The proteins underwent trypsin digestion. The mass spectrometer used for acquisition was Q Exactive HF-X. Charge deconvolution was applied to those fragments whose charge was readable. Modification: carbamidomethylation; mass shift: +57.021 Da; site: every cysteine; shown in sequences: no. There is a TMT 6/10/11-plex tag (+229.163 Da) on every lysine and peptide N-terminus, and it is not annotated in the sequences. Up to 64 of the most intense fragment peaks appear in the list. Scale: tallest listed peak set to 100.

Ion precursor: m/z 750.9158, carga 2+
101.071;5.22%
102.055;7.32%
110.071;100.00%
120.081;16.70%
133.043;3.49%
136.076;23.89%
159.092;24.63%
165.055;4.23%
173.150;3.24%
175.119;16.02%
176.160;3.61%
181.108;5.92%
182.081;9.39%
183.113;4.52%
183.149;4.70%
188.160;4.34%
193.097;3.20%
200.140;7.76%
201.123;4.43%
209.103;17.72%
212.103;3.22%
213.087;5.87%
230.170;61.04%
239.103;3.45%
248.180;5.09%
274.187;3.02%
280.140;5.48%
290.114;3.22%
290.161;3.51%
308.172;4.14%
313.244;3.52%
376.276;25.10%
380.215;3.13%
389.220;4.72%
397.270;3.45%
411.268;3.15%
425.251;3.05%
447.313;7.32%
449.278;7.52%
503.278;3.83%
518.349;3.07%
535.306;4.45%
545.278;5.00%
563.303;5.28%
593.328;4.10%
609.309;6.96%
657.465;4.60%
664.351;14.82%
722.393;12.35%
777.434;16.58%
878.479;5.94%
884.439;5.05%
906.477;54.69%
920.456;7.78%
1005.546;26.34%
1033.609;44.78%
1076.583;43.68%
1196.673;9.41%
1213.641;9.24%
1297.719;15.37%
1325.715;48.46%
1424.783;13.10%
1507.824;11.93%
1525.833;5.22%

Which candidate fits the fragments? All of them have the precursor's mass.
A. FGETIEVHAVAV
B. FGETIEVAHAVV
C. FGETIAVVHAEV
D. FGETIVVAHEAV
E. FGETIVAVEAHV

The answer is B. Count of matched b and y ions: 6 for A, 8 for B, 3 for C, 3 for D and 3 for E.

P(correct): 99%
Assignments:
* 110.071 = imm. H
* 230.170 = tag ion
* 906.477 = b6
* 1076.583 = b8
* 1005.546 = b7
* 120.081 = imm. F
* 777.434 = b5
* 664.351 = b4
* 1213.641 = b9
* 102.055 = imm. E
* 878.479 = a6
* 280.140 = int. AHA
* 563.303 = b3
* 535.306 = a3
* 308.172 = int. VAH
* 425.251 = y4